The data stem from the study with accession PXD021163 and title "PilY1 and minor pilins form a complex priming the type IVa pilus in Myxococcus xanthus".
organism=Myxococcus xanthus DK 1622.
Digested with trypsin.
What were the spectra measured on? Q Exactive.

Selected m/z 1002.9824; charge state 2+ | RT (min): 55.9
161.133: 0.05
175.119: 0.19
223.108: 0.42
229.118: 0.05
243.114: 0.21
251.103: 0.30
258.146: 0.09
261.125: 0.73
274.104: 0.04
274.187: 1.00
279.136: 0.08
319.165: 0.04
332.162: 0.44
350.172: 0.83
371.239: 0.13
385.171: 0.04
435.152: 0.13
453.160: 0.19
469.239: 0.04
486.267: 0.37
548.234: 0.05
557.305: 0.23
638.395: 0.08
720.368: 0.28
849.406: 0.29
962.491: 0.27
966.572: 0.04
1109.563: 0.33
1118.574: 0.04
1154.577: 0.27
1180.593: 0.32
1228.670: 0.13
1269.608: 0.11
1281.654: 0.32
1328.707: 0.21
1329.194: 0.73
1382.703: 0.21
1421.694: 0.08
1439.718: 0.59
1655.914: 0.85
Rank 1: SYSDLGTTAFLEYAPDVR [confident, 99%]
Chemical formula: C90H133N21O31
Calculated mass: 2003.9476 Da
Error: +1.3 ppm
Backbone bonds with an ion: 14 of 17
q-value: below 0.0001
From protein: Uncharacterized protein (MXAN_1242, Q1DCX2)
Order not fixed by the main ion series: S1-Y2, S3-D4, P15-D16
Fragment matches:
mz,ion
175.119,y1
223.108,a2
229.118,internal-DL
251.103,b2
274.187,y2
332.162,internal-YAP
435.152,b4-H2O
453.160,b4
469.239,y4-NH3
486.267,y4
548.234,b5-H2O
557.305,y5
720.368,y6
849.406,y7
962.491,y8
1109.563,y9
1180.593,y10
1281.654,y11
1382.703,y12
1421.694,y13-H2O
1439.718,y13